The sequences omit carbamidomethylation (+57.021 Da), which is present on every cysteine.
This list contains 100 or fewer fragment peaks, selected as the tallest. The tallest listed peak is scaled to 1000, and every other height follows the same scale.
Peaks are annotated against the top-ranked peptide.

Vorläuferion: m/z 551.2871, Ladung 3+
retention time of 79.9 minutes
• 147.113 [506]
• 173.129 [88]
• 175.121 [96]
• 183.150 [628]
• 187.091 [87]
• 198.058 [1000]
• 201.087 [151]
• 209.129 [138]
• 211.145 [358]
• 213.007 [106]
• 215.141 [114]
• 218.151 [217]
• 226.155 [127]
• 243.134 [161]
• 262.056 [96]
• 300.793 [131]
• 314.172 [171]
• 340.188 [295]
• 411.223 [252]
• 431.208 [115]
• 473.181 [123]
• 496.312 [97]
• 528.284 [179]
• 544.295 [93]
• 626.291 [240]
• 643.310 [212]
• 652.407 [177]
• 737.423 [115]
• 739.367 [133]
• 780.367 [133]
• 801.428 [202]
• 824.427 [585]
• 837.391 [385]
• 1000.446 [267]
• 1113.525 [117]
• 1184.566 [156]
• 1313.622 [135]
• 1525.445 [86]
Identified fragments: 147.113 -> y1, 218.151 -> y2, 528.284 -> y4, 643.310 -> y5, 780.367 -> y6, 837.391 -> y7, 1000.446 -> y8, 1113.525 -> y9, 1184.566 -> y10, 1313.622 -> y11, 226.155 -> b2, 652.407 -> b6, 626.291 -> y5-NH3, 209.129 -> b2-NH3, 314.172 -> internal LEA, 340.188 -> internal PLE, 411.223 -> internal PLEA, 473.181 -> internal YGHD
ID: KPLEALYGHDYFAK
Match probability: 99%
Alternative assignments: none found
Formula: C79H114N18O21; Calculated monoisotopic mass: 1650.8406 Da; Precursor mass error: -0.7 ppm; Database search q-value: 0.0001; Protein: Biphenyl hydrolase like (Bphl, F7FBS0); Position in protein: 191-204; Residues whose order the peaks leave open: K1-P2, Y11-F12

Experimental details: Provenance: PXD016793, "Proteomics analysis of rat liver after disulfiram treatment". The sample is from Rattus norvegicus. Experimental condition: strain: Sprague-Dawley; material: liver; treatment: disulfiram; dose: 100 mg/kg body weight; medium: standard diet; time: 12 weeks. Enzyme: trypsin. Spectra were acquired by HCD fragmentation; the instrument was Q Exactive.